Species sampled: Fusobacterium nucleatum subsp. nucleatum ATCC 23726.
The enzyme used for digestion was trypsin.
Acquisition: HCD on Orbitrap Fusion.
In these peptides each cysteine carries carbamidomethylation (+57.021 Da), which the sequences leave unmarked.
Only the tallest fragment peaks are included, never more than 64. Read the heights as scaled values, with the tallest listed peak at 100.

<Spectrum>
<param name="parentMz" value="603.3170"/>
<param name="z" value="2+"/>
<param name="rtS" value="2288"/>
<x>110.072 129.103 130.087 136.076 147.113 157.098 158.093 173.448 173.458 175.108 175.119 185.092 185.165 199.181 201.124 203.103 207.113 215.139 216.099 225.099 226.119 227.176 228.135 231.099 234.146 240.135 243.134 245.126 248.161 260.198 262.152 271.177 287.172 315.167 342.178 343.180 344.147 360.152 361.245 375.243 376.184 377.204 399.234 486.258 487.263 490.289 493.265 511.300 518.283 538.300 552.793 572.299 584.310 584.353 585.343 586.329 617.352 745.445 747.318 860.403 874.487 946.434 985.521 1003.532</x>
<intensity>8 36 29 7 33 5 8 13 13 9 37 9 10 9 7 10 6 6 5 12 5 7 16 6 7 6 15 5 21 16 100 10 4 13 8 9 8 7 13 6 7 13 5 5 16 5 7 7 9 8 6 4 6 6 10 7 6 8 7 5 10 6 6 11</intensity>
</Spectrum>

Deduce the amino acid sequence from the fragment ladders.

Precursor (2+) at m/z 603.3170: neutral mass 1204.619 Da.

Take water plus a proton (19.018) as the start and read the y series from the C-terminus:
y1 147.113: +128.095 = K
y2 260.198: +113.085 = L/I
y4 518.283: +258.085 = perhaps E + E
y5 617.352: +99.069 = V
y6 745.445: +128.093 = K
y7 874.487: +129.042 = E
y8 1003.532: +129.045 = E
Intact peptide (MH+) less the final y ion: 202.09 = a gap consistent with A + M, or T + T

Reading the b ions from the N-terminus, with a proton (1.007) as the start:
b2 203.103: +202.096 = a gap consistent with A + M, or T + T
b? 946.434: +743.331 = a gap of unknown composition
Final b -> MH+ less water: 241.18 = a gap consistent with K + L/I

Putting the steps together: [gap 202.096]EEKV[gap 258.085]LK. This is not a full sequence. L stands for leucine or isoleucine, which have the same mass.

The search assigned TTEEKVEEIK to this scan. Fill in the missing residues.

202.096: TT, 202.095 by calculation
258.085: EE, 258.085 by calculation
Its calculated mass is 1204.619 Da, and the precursor gives 1204.619.

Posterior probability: 0.99
Ion assignments: 147.113 is y1, 260.198 is y2, 518.283 is y4, 617.352 is y5, 745.445 is y6, 874.487 is y7, 1003.532 is y8, 552.793 is y9(2+), 203.103 is b2, 946.434 is b8, 129.103 is y1-H2O, 130.087 is y1-NH3, 985.521 is y8-H2O, 493.265 is y8-H2O(2+), 185.092 is b2-H2O, 175.108 is a2, 486.258 is internal EEKV